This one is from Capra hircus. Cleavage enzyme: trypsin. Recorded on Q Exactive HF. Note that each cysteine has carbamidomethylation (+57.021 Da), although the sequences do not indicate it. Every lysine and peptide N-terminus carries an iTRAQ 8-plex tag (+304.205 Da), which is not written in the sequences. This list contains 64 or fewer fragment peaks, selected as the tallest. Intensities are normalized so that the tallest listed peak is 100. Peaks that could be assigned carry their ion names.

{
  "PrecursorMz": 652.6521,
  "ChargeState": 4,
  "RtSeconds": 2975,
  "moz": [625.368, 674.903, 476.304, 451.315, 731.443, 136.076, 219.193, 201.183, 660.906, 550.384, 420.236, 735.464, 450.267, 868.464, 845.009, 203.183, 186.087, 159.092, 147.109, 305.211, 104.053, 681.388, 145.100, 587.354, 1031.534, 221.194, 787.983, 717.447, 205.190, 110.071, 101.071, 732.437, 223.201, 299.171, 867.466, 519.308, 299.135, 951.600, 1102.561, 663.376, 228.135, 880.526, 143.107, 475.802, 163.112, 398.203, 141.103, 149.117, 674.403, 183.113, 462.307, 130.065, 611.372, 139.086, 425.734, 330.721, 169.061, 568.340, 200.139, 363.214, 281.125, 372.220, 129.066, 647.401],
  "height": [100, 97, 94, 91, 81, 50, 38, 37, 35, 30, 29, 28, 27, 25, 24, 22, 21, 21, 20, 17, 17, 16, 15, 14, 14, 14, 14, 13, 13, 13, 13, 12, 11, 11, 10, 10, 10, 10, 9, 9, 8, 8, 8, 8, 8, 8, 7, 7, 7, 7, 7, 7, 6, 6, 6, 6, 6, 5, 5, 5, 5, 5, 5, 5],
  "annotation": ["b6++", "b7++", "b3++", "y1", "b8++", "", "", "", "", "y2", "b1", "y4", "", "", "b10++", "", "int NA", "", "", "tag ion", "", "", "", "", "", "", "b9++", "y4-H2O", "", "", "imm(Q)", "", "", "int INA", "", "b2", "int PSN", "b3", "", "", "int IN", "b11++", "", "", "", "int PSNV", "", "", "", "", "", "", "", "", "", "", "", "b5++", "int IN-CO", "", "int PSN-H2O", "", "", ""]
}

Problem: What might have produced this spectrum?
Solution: DVKPSNVLINALGQVK
How sure: 99%

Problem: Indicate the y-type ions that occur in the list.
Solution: y1, y2 and y4.

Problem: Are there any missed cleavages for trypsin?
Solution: The peptide contains none.